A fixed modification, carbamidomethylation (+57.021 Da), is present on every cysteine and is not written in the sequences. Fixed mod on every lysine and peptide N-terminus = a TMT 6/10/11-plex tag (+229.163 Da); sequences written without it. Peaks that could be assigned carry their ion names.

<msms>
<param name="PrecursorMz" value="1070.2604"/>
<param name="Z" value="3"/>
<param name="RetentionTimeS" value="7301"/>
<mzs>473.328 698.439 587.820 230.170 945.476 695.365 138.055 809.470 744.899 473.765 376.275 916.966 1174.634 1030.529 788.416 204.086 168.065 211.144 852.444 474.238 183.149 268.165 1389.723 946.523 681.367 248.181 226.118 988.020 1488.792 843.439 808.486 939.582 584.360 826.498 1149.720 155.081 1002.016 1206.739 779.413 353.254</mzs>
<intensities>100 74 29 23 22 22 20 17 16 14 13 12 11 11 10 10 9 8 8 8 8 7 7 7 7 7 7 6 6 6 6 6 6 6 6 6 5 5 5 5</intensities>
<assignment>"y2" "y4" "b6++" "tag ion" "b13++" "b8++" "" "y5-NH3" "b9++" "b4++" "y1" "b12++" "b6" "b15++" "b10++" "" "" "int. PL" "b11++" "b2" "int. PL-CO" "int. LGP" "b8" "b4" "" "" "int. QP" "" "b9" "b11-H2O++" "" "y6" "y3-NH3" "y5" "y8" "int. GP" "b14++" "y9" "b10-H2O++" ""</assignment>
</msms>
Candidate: EDKDLDSQVSQEGLGPLLQPQPK
P(correct): 0.99
Alternatives: none found
Modified residues: only the fixed ones
Elemental formula: C132[13C]12H237N32[15N]3O46
Mass error: -0.1 ppm
Explained intensity: 88%
Bonds covered: 16 of 22
Protein's organism: Mus musculus
Precursor neutral mass: 3207.759 Da
Residues whose order the peaks leave open: E1-D2, K3-D4, L5-D6, S7-Q8, P16-L17, P20-Q21

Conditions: The sample comes from Mus musculus. For digestion, trypsin was used. Mass spectrometer: Q Exactive. Fragmentation method: HCD.